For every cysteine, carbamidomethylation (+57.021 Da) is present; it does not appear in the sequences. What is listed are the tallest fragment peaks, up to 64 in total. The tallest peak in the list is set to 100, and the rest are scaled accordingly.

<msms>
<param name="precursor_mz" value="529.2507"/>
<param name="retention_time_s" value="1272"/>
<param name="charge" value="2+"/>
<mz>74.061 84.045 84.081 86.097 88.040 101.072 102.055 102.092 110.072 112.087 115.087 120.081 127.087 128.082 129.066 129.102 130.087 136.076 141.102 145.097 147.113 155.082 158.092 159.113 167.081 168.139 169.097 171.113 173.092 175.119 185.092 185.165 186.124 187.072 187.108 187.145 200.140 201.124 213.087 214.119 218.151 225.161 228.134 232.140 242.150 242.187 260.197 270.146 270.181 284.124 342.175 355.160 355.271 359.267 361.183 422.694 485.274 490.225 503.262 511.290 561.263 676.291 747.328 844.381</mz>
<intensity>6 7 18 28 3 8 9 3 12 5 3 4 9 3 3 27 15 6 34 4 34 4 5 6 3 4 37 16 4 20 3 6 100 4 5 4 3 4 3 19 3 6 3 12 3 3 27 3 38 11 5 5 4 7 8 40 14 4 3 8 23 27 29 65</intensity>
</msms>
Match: NVPADAEEGR, 99%
PTMs: none
Formula: C42H68N14O18
Explained intensity: 55%
Bond coverage: 8 of 9
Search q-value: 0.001
Protein: Plasma membrane proteolipid 3 (CELE_T23B3.2, P91491)
Species: Caenorhabditis elegans
Precursor neutral mass: 1056.487 Da
Peptide ends: one end was not made by the enzyme
Labelled peaks: immonium E-H2O 84.045, immonium D 88.040, immonium E 102.055, immonium R-NH3 112.087, int PA-CO 141.102, y1-NH3 158.092, int PA 169.097, y1 175.119, a2 186.124, int AD 187.072, b2 214.119, y2 232.140, int PAD 284.124, int PADA 355.160, y3 361.183, y8++ 422.694, y4 490.225, y5 561.263, y6 676.291, y7 747.328, y8 844.381

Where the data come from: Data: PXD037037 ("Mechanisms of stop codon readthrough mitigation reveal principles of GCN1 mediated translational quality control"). The study covers Caenorhabditis elegans and Homo sapiens. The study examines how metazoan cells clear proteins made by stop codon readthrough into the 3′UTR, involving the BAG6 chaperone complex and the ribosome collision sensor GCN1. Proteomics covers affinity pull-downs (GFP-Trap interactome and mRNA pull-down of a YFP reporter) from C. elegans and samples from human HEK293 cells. Proteolysis: trypsin. The peptide ions were fragmented by HCD; the mass spectrometer was Q Exactive HF.